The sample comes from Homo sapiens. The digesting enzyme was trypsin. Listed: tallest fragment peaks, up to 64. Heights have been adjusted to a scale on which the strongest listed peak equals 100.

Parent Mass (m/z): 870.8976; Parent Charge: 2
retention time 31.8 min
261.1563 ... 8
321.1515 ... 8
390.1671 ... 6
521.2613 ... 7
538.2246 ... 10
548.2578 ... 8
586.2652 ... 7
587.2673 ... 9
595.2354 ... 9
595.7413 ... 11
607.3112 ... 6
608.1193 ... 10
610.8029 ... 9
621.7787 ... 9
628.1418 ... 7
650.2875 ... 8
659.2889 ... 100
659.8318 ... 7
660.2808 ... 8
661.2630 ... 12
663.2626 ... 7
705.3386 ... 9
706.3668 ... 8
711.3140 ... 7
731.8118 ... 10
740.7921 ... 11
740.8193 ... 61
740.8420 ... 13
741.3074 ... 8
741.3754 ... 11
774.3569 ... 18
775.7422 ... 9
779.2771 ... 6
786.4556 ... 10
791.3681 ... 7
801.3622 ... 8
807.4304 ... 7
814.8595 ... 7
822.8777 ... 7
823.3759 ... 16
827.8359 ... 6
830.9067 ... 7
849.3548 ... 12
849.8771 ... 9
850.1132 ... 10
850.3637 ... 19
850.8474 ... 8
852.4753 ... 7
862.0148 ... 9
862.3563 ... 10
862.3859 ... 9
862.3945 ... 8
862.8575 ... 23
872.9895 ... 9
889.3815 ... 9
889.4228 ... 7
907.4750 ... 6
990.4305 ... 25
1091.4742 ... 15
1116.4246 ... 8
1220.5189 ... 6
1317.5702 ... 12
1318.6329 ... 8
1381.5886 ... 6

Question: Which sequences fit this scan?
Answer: IFYPETTDIY[+79.9663]DRK (0.99)

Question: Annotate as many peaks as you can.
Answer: y4+ at 661.2630, y5+ at 774.3569, y6+ at 889.3815, y7+ at 990.4305, y8+ at 1091.4742, y9+ at 1220.5189, y10+ at 1317.5702, y10++ at 659.2889, y11++ at 740.8193, b2+ at 261.1563, y10-H2O++ at 650.2875, y11-H2O++ at 731.8118, prec-NH3++ at 862.3859, int(YPE) at 390.1671

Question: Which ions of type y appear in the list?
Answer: y4, y5, y6, y7, y8, y9, y10 and y11.

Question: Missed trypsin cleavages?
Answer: 1, namely after R12.

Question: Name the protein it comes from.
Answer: Ras GTPase-activating-like protein IQGAP1 (IQGAP1, P46940), residues 131 to 143.

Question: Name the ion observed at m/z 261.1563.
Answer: The ion at m/z 261.1563 is b2+, corresponding to the first 2 residues (IF), charge 1+.